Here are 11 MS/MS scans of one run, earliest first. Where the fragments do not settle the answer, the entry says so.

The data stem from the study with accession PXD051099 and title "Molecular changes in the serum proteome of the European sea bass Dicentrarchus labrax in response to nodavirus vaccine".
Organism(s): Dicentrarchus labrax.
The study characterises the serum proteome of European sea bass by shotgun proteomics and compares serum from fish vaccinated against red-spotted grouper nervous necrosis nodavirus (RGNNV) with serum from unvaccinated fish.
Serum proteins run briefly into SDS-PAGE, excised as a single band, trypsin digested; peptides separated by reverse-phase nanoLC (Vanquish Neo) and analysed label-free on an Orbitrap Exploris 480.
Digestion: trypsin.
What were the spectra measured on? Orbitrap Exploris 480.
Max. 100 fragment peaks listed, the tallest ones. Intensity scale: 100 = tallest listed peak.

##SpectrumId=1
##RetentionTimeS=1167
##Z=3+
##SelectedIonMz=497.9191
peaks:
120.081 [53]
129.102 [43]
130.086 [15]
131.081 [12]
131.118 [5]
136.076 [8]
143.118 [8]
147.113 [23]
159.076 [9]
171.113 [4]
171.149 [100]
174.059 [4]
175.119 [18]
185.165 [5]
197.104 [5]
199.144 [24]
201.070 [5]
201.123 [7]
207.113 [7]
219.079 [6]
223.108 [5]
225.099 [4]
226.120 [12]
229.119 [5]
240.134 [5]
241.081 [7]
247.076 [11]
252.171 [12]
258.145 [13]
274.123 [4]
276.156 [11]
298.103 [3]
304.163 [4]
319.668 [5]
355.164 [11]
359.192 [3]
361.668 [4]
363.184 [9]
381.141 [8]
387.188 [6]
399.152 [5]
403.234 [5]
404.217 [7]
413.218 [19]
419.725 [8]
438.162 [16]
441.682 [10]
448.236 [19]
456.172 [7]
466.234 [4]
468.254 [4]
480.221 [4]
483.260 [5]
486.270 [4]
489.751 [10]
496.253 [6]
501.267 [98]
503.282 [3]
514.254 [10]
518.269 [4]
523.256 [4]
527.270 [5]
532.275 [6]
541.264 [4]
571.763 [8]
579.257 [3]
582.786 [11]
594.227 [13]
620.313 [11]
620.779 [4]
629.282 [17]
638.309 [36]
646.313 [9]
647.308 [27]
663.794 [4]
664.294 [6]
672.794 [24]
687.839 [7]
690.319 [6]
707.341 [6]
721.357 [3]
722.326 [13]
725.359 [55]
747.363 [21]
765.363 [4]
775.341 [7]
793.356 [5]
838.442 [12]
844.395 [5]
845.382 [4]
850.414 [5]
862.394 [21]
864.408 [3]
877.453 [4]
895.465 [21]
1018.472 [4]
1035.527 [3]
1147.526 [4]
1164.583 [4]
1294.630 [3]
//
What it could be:
1. VVEEGT[Dehydrated]GISHPQEK 85%
2. VVEE[Dehydrated]GTGISHPQEK 5%
Modifications: dehydration on T6 | Bond coverage: 12 of 13 | Order not fixed by the main ion series: none
Assignments under the best match:
147.113,y1 +K
276.156,y2 +E
404.217,y3 +Q
501.267,y4 +P
319.668,y5²⁺ +H
725.359,y6 +S
363.184,y6²⁺
838.442,y7 +I
419.725,y7²⁺
895.465,y8 +G
448.236,y8²⁺
489.751,y9²⁺ +T[Dehydrated]
1035.527,y10 +G
518.269,y10²⁺
582.786,y11²⁺ +E
647.308,y12²⁺ +E
199.144,b2 +VV
514.254,b5 +EEG
129.102,y1-H2O
130.086,y1-NH3
258.145,y2-H2O
387.188,y3-NH3
483.260,y4-H2O
620.313,y5-H2O
707.341,y6-H2O
877.453,y8-H2O
638.309,y12-H2O²⁺
687.839,y13-H2O²⁺
171.149,a2
143.118,internal GI-CO
171.113,internal GI
197.104,internal SH-CO
201.123,internal IS
225.099,internal SH
226.120,internal PQ
229.119,internal VE
355.164,internal PQE
399.152,internal EEGT[Dehydrated]

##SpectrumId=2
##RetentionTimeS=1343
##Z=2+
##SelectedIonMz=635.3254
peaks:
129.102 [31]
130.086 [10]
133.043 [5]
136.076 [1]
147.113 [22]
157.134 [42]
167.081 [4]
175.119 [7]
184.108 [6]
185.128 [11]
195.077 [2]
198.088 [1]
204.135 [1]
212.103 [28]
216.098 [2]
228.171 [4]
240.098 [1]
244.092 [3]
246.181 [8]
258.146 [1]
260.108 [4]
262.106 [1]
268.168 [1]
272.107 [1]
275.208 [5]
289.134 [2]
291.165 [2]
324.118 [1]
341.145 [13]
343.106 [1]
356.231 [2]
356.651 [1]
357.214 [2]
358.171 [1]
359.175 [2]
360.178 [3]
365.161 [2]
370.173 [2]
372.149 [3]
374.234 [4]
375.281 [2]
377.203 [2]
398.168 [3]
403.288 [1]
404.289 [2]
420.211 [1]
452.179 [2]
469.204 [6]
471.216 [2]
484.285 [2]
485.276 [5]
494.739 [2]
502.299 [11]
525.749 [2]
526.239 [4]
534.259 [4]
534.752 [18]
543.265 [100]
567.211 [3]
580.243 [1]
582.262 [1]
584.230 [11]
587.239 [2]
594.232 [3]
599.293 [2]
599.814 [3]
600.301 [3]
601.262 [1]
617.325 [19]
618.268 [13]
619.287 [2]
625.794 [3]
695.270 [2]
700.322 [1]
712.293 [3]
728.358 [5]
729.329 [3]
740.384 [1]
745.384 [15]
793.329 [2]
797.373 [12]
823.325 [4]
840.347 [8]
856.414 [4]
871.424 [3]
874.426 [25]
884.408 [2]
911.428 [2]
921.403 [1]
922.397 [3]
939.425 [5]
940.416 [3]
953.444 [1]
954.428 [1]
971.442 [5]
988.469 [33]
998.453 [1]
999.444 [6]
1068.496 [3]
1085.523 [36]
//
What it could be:
1. ALPNEQDQQVK 99%
Modifications: none | Bond coverage: 8 of 10 | Order not fixed by the main ion series: A1-L2
Assignments:
147.113,y1 +K
246.181,y2 +V
502.299,y4 +QQ
617.325,y5 +D
745.384,y6 +Q
874.426,y7 +E
988.469,y8 +N
494.739,y8²⁺
1085.523,y9 +P
543.265,y9²⁺
185.128,b2 +AL
129.102,y1-H2O
130.086,y1-NH3
228.171,y2-H2O
356.231,y3-H2O
357.214,y3-NH3
484.285,y4-H2O
485.276,y4-NH3
600.301,y5-NH3
728.358,y6-NH3
856.414,y7-H2O
971.442,y8-NH3
1068.496,y9-NH3
534.259,y9-H2O²⁺
534.752,y9-NH3²⁺
157.134,a2
184.108,internal PN-CO
212.103,internal PN
216.098,internal NE-CO
244.092,internal NE
341.145,internal PNE
372.149,internal NEQ
469.204,internal PNEQ
471.216,internal DQQV
584.230,internal PNEQD
712.293,internal PNEQDQ

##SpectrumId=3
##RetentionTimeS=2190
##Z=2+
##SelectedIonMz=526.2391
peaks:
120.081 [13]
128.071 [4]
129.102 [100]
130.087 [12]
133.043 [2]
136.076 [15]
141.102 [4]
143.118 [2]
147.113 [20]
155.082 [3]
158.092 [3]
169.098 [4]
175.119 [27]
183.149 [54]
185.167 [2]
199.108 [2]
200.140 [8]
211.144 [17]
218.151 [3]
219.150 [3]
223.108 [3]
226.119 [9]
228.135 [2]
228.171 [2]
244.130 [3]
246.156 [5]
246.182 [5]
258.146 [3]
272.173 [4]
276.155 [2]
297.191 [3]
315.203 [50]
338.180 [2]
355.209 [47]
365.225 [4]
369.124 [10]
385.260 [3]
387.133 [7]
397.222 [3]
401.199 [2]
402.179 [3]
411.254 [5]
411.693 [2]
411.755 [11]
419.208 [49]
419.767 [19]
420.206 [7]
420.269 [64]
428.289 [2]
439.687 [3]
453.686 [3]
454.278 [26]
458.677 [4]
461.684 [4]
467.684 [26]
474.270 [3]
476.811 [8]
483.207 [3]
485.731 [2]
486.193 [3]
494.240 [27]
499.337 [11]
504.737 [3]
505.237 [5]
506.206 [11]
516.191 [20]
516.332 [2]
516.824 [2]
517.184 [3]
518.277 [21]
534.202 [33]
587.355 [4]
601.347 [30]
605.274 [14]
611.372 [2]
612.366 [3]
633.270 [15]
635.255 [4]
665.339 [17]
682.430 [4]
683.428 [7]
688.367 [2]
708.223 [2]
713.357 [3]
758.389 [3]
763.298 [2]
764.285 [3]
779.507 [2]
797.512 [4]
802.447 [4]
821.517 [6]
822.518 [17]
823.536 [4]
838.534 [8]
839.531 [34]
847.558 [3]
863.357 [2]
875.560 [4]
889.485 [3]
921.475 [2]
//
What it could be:
1. C[Pyro-carbamidomethyl]DKFVPM[Oxidation]R 65%
2. C[Pyro-carbamidomethyl]DKFVP[Oxidation]MR 5%
Assignments under the best match:
175.119,y1 +R
419.208,y3 +PM[Oxidation]
518.277,y4 +V
665.339,y5 +F
397.222,y6²⁺ +K
387.133,b3 +C[Pyro-carbamidomethyl]DK
534.202,b4 +F
633.270,b5 +V
158.092,y1-NH3
355.209,y3-CH4SO
401.199,y3-H2O
402.179,y3-NH3
454.278,y4-CH4SO
601.347,y5-CH4SO
365.225,y6-CH4SO²⁺
369.124,b3-H2O
516.191,b4-H2O
506.206,a4
605.274,a5
494.240,parent-CH4SO²⁺
120.081,imm F

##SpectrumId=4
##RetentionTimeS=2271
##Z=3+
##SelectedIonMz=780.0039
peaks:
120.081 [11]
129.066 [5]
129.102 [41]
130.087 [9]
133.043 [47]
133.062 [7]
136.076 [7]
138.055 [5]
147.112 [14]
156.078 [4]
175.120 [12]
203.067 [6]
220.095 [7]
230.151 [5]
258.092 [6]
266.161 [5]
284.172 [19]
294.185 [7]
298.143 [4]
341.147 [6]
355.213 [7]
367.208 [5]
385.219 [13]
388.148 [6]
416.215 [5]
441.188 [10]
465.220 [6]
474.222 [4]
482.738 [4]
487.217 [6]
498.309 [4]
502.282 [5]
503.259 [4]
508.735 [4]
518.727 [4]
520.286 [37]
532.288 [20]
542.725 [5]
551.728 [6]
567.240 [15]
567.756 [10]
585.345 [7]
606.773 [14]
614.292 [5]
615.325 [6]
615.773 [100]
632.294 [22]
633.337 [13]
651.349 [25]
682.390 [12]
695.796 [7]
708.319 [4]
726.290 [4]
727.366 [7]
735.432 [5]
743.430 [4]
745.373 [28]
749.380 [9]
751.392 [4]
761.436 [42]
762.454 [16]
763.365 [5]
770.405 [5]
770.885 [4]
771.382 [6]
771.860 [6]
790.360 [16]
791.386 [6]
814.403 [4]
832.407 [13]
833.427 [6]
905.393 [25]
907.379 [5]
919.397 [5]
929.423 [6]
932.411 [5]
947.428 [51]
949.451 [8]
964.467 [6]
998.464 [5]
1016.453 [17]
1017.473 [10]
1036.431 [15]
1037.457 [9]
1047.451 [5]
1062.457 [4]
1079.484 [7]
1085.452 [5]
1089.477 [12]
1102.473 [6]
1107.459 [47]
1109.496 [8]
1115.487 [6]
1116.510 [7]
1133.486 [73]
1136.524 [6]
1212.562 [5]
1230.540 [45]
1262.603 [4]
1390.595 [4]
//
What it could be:
1. KTDASELSDC[Carbamidomethyl]PPMDC[Carbamidomethyl]QFAHK picked at isotope +1 99%
Modifications: carbamidomethylation on C10 and carbamidomethylation on C15 | Bond coverage: 15 of 19 | Order not fixed by the main ion series: K1-T2, D3-A4, S5-E6, C15-Q16
Assignments:
147.112,y1 +K
284.172,y2 +H
355.213,y3 +A
502.282,y4 +F
790.360,y6 +C[Carbamidomethyl]Q
905.393,y7 +D
1036.431,y8 +M
518.727,y8²⁺
1133.486,y9 +P
567.240,y9²⁺
1230.540,y10 +P
615.773,y10²⁺
1390.595,y11 +C[Carbamidomethyl]
695.796,y11²⁺
230.151,b2 +KT
416.215,b4 +DA
632.294,b6 +SE
745.373,b7 +L
832.407,b8 +S
947.428,b9 +D
474.222,b9²⁺
1107.459,b10 +C[Carbamidomethyl]
129.102,y1-H2O
130.087,y1-NH3
266.161,y2-H2O
1115.487,y9-H2O
606.773,y10-H2O²⁺
727.366,b7-H2O
814.403,b8-H2O
929.423,b9-H2O
465.220,b9-H2O²⁺
203.067,internal SD
258.092,internal C[Carbamidomethyl]P
120.081,imm F
133.043,imm C(cam)

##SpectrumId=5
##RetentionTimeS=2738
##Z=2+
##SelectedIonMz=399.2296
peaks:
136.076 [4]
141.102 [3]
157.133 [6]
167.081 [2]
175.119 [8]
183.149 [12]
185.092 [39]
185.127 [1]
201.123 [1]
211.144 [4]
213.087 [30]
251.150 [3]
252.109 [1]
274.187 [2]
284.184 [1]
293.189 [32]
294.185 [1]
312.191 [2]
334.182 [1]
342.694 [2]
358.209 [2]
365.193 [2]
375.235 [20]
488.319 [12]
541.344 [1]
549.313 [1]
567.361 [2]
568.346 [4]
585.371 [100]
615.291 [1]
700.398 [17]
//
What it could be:
1. PDPITVR 99%
Modifications: none | Bond coverage: 6 of 6 | Order not fixed by the main ion series: none
Assignments:
175.119,y1 +R
274.187,y2 +V
375.235,y3 +T
488.319,y4 +I
585.371,y5 +P
293.189,y5²⁺
700.398,y6 +D
213.087,b2 +PD
358.209,y3-NH3
567.361,y5-H2O
568.346,y5-NH3
284.184,y5-H2O²⁺
185.092,a2
183.149,internal PI-CO
201.123,internal TV
211.144,internal PI
312.191,internal PIT

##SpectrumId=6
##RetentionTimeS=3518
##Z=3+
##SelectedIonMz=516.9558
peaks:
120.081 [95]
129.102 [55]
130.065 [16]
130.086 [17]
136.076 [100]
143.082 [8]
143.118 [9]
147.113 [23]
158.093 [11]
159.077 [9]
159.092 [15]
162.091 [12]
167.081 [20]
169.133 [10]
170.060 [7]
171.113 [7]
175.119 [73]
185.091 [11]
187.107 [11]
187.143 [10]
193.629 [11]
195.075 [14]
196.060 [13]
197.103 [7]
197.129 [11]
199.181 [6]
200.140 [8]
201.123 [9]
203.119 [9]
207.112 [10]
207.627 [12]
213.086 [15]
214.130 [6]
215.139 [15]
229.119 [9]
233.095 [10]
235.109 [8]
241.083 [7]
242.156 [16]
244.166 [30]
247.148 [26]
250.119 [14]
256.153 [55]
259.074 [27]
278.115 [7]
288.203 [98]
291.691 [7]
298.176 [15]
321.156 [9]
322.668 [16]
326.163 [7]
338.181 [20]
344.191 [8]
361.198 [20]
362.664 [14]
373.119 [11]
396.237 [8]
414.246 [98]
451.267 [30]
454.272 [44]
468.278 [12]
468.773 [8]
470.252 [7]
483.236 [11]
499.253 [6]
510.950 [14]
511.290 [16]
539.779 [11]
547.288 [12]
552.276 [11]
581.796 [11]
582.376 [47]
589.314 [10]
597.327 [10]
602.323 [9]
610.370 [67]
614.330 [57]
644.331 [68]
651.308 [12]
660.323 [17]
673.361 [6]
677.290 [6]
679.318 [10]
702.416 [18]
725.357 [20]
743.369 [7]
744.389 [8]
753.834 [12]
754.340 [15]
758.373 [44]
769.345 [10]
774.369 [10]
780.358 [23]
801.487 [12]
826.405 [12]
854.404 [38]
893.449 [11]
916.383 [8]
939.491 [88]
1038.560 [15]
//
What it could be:
1. GRVTPVLT[Dehydrated]EYLYR 80%
2. GRVTPVLTE[Dehydrated]YLYR 10%
Assignments under the best match:
175.119,y1 +R
338.181,y2 +Y
451.267,y3 +L
614.330,y4 +Y
743.369,y5 +E
826.405,y6 +T[Dehydrated]
939.491,y7 +L
470.252,y7²⁺
1038.560,y8 +V
214.130,b2 +GR
414.246,b4 +VT
207.627,b4²⁺
256.153,b5²⁺ +P
610.370,b6 +V
158.093,y1-NH3
321.156,y2-NH3
725.357,y5-H2O
197.103,b2-NH3
396.237,b4-H2O
247.148,b5-H2O²⁺
582.376,a6
510.950,parent-H2O³⁺
298.176,internal VTP
136.076,imm Y

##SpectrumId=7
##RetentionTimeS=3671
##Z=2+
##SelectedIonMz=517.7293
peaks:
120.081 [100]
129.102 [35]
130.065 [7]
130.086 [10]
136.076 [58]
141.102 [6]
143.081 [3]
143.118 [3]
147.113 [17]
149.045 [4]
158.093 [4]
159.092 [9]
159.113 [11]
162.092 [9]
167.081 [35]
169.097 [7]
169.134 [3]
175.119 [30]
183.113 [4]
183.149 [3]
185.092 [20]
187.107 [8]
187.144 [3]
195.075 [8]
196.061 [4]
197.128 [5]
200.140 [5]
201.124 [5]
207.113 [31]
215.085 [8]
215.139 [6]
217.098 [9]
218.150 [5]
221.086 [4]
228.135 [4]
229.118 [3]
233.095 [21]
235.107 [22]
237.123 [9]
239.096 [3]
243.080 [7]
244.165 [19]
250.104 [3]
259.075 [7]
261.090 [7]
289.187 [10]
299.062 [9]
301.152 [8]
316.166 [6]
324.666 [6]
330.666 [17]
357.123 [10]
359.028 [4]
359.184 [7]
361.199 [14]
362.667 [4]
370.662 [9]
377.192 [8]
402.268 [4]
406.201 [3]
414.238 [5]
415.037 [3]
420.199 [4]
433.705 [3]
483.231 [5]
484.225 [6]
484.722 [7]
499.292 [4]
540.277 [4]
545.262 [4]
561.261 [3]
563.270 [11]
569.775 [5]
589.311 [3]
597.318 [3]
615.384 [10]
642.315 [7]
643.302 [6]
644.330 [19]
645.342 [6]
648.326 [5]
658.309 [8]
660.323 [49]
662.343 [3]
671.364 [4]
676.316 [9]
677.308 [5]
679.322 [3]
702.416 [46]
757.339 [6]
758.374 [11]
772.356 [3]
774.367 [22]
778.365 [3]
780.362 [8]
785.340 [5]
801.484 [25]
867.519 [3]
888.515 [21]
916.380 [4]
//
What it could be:
1. EMNPWW[Oxidation]R 40%
2. EMNPW[Oxidation]WR 35%
Assignments under the best match:
175.119,y1 +R
377.192,y2 +W[Oxidation]
563.270,y3 +W
660.323,y4 +P
330.666,y4²⁺
774.367,y5 +N
261.090,b2 +EM
158.093,y1-NH3
359.184,y2-H2O
545.262,y3-H2O
642.315,y4-H2O
643.302,y4-NH3
757.339,y5-NH3
243.080,b2-H2O
357.123,b3-H2O
233.095,a2
159.092,imm W

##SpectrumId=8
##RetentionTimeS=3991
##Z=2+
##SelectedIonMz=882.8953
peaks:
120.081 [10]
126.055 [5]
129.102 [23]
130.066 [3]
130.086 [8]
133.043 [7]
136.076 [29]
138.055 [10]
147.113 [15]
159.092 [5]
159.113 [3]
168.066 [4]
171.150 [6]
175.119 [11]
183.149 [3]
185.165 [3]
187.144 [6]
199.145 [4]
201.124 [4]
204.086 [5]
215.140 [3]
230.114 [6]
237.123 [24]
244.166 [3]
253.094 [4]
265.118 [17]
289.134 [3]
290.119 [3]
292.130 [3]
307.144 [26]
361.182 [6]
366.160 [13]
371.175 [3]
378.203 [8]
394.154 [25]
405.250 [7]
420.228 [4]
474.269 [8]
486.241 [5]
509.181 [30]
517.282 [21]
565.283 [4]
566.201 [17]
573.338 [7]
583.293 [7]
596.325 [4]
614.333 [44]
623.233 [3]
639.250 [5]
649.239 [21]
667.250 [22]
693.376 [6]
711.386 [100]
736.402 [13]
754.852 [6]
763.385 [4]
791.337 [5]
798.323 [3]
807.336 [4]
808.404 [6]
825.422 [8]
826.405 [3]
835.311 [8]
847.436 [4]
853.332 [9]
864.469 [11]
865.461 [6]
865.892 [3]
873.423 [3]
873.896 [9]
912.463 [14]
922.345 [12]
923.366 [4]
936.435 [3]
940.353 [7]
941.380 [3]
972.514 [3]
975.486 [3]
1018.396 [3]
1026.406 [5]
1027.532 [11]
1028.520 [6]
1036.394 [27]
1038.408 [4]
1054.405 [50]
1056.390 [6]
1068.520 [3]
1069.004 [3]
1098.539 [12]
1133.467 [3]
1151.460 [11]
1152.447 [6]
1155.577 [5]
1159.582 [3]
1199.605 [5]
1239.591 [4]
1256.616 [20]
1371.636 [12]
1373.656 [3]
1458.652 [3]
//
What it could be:
1. C[Pyro-carbamidomethyl]LHDGTWSNPPPLC[Carbamidomethyl]K 75%
Assignments:
147.113,y1 +K
307.144,y2 +C[Carbamidomethyl]
420.228,y3 +L
517.282,y4 +P
614.333,y5 +P
711.386,y6 +P
825.422,y7 +N
912.463,y8 +S
1098.539,y9 +W
1256.616,y11 +GT
1371.636,y12 +D
754.852,y13²⁺ +H
394.154,b3 +C[Pyro-carbamidomethyl]LH
509.181,b4 +D
566.201,b5 +G
667.250,b6 +T
853.332,b7 +W
1054.405,b9 +SN
1151.460,b10 +P
1458.652,b13 +PPL
129.102,y1-H2O
130.086,y1-NH3
289.134,y2-H2O
290.119,y2-NH3
808.404,y7-NH3
1239.591,y11-NH3
649.239,b6-H2O
922.345,b8-H2O
1036.394,b9-H2O
366.160,a3
1026.406,a9
873.896,parent-H2O²⁺
253.094,internal HD
371.175,internal PLC[Carbamidomethyl]
405.250,internal PPPL
565.283,internal PPPLC[Carbamidomethyl]
133.043,imm C(cam)
159.092,imm W

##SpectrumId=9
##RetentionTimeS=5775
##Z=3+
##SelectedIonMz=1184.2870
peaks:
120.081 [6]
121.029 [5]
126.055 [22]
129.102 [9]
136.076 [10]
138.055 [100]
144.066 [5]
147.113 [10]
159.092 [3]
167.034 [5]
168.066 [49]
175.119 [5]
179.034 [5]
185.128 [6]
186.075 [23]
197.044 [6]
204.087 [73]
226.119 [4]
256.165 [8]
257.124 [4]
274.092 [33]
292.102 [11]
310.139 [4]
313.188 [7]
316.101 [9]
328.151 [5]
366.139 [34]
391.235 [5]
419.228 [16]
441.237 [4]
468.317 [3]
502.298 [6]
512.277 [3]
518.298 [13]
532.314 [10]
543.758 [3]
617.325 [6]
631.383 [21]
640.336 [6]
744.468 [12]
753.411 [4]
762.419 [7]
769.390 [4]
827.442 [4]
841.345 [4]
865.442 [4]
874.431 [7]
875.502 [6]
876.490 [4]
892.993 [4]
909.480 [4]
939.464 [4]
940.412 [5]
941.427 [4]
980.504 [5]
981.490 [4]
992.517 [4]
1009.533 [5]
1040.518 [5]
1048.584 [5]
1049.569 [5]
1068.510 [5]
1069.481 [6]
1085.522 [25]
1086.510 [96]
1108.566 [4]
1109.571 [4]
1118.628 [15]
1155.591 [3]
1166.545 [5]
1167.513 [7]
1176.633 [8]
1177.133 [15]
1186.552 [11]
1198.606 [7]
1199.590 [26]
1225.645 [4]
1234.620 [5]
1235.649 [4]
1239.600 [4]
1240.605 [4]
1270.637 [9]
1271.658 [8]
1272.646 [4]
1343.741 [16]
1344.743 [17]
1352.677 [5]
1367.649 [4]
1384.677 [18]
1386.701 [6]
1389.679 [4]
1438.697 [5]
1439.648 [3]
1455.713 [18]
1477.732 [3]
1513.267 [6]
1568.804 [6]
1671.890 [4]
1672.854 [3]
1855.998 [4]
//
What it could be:
1. IAAYLVLMKDPQPTELAQLANALPN[Deamidated]EQDQQVK 90%
2. IAAYLVLMKDPQPTELAQLANALPNEQ[Deamidated]DQQVK 5%
Modifications: deamidation on N25 | Bond coverage: 19 of 31 | Order not fixed by the main ion series: I1-A2, K9-D10, P11-Q12, P13-Q18, P24-N25, E26-Q27, Q29-V31
Assignments under the best match:
147.113,y1 +K
502.298,y4 +QQV
617.325,y5 +D
874.431,y7 +EQ
1086.510,y9 +PN[Deamidated]
543.758,y9²⁺
1199.590,y10 +L
1270.637,y11 +A
1384.677,y12 +N
1455.713,y13 +A
1568.804,y14 +L
185.128,b2 +IA
256.165,b3 +A
419.228,b4 +Y
532.314,b5 +L
631.383,b6 +V
744.468,b7 +L
875.502,b8 +M
1118.628,b10 +KD
1343.741,b12 +PQ
1048.584,b19²⁺
1176.633,b22²⁺ +ANA
129.102,y1-H2O
1068.510,y9-H2O
1069.481,y9-NH3
1367.649,y12-NH3
1438.697,y13-NH3
762.419,b14-H2O²⁺
827.442,b15-NH3²⁺
391.235,a4
257.124,internal ANA
310.139,internal PTE-H2O
313.188,internal LAQ
328.151,internal PTE
441.237,internal PTEL
136.076,imm Y
1177.133,b22²⁺+i
1344.743,b12+i

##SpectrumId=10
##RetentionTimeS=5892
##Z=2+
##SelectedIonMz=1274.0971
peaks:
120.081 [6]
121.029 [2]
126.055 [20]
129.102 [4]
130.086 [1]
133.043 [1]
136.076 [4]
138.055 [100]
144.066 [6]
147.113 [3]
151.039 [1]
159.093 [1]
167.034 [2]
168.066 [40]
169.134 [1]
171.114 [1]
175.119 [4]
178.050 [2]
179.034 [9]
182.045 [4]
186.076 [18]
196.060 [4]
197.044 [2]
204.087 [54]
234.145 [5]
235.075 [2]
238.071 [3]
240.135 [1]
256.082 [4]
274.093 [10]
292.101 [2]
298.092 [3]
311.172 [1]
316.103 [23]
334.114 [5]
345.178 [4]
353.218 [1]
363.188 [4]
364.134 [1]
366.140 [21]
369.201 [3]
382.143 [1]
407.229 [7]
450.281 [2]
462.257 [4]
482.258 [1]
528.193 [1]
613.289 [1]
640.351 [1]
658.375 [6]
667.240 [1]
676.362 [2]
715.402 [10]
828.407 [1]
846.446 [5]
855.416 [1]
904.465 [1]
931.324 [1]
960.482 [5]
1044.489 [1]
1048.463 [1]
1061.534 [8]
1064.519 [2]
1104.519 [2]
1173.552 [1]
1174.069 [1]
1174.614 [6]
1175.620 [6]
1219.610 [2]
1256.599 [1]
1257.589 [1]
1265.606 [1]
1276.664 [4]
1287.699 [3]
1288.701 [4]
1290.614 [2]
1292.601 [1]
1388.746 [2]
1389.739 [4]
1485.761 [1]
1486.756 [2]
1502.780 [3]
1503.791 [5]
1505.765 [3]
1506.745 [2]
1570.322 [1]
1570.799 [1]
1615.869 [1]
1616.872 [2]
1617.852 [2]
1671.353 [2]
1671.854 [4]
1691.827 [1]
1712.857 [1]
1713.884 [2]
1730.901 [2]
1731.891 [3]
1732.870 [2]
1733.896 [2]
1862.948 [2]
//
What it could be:
1. FSM[Oxidation]SSEMDLNTLLTNMGPVVESK picked at isotope +1 98%
Modifications: oxidation on M3 | Bond coverage: 16 of 22 | Order not fixed by the main ion series: F1-M3, S4-M7, P18-V19
Assignments:
147.113,y1 +K
234.145,y2 +S
363.188,y3 +E
462.257,y4 +V
658.375,y6 +PV
715.402,y7 +G
846.446,y8 +M
960.482,y9 +N
1061.534,y10 +T
1174.614,y11 +L
1287.699,y12 +L
1388.746,y13 +T
1502.780,y14 +N
1615.869,y15 +L
1730.901,y16 +D
382.143,b3 +FSM[Oxidation]
931.324,b8
129.102,y1-H2O
130.086,y1-NH3
345.178,y3-H2O
1485.761,y14-NH3
1713.884,y16-NH3
364.134,b3-H2O
667.240,b6-H2O
120.081,imm F
1175.620,y11+i
1288.701,y12+i
1389.739,y13+i
1486.756,y14-NH3+i
1503.791,y14+i
1616.872,y15+i
1731.891,y16+i

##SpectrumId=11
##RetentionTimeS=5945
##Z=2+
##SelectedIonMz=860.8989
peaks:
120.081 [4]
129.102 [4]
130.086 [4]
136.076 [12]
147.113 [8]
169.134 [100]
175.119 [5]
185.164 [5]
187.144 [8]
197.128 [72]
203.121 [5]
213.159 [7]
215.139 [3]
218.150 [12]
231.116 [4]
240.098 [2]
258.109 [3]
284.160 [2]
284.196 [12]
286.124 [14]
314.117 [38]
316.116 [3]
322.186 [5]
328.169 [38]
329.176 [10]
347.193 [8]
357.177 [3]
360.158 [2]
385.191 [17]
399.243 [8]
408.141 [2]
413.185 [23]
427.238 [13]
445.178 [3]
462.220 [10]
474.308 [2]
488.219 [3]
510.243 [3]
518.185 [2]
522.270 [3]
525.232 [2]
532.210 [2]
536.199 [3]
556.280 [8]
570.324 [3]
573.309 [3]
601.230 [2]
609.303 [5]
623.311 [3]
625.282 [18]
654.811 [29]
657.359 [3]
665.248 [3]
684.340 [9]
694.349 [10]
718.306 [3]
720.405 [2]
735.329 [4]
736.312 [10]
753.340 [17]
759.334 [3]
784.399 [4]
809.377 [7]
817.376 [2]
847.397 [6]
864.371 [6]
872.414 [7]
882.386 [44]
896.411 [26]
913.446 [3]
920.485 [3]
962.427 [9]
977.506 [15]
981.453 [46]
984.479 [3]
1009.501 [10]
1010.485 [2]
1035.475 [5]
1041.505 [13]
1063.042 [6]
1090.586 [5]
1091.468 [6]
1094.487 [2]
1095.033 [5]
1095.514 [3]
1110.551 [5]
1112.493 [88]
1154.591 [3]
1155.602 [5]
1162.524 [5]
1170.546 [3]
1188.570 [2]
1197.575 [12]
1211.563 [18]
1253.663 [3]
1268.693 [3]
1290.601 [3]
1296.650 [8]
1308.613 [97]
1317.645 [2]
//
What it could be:
1. C[Pyro-carbamidomethyl]GLVPVMVEQYDEAK 70%
Assignments:
147.113,y1 +K
218.150,y2 +A
347.193,y3 +E
462.220,y4 +D
625.282,y5 +Y
753.340,y6 +Q
882.386,y7 +E
981.453,y8 +V
1112.493,y9 +M
1211.563,y10 +V
1308.613,y11 +P
654.811,y11²⁺
314.117,b3 +C[Pyro-carbamidomethyl]GL
413.185,b4 +V
510.243,b5 +P
609.303,b6 +V
129.102,y1-H2O
130.086,y1-NH3
735.329,y6-H2O
736.312,y6-NH3
864.371,y7-H2O
1094.487,y9-H2O
1290.601,y11-H2O
286.124,a3
385.191,a4
169.134,internal VP-CO
185.164,internal LV-CO
197.128,internal VP
203.121,internal VM-CO
213.159,internal LV
231.116,internal VM
240.098,internal EQ-H2O
258.109,internal EQ
316.116,internal DEA
328.169,internal PVM
357.177,internal VEQ
360.158,internal MVE
408.141,internal YDE
427.238,internal VPVM
488.219,internal MVEQ
536.199,internal EQYD
556.280,internal PVMVE
684.340,internal PVMVEQ
136.076,imm Y